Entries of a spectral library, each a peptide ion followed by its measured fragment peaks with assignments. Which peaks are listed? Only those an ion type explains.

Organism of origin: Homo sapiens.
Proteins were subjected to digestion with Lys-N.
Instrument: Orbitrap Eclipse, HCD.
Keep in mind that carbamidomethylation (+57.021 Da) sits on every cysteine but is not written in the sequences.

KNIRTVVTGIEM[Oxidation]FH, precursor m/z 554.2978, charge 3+
(120.081,95) imm. F
(156.077,100) y1
(303.144,37) y2
(356.722,33) b6 2+
(579.219,33) y4
(712.446,40) b6
(749.341,45) y6
(766.890,36) y13 2+
(786.377,38) y7-CH4SO
(850.383,36) y7
(969.582,31) b9
Confidence in the match: high, 99%